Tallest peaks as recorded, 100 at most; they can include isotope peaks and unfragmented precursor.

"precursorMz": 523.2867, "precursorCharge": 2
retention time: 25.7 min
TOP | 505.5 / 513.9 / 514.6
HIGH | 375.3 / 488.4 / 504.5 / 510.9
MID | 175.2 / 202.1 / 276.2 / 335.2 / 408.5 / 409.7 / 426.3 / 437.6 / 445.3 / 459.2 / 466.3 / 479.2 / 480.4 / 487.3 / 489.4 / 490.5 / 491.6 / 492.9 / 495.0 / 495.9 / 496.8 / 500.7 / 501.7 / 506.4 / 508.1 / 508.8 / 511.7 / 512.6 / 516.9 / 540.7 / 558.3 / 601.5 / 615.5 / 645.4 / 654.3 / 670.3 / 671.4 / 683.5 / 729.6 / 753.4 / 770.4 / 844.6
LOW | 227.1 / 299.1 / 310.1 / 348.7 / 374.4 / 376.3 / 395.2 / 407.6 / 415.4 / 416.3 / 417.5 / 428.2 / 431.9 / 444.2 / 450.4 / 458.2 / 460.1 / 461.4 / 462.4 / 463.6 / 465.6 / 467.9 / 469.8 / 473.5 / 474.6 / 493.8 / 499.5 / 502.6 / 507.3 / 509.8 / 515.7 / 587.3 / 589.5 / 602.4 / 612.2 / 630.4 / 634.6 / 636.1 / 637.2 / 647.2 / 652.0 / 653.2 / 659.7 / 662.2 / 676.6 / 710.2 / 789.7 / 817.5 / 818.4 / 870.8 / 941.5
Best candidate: NSDQIIVTR
Chance of being right: 0.99
Mods: none | Calculated monoisotopic mass: 1044.5564 Da | Mass error: +2.4 ppm | Backbone bonds with an ion: 8 of 8 | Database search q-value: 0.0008 | Observed mass: 1044.559 Da
Ion assignments: 175.2 (y1+), 202.1 (b2+), 276.2 (y2+), 299.1 (b3-H2O+), 375.3 (y3+), 376.3 (y3+ M+1), 428.2 (b4-NH3+), 445.3 (b4+), 466.3 (y8++), 488.4 (y4+), 489.4 (y4+ M+1), 514.6 (precursor-H2O++), 558.3 (b5+), 601.5 (y5+), 602.4 (y5+ M+1), 671.4 (b6+), 729.6 (y6+), 753.4 (b7-NH3+), 770.4 (b7+), 844.6 (y7+)

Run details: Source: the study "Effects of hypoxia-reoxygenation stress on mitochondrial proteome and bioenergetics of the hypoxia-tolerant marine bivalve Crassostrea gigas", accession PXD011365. Organism: Magallana gigas. Experimental condition: material: gill mitochondria. Peptides were produced with trypsin as the protease. Which fragmentation method? CID. Expect fragment mass errors of up to 0.5 m/z.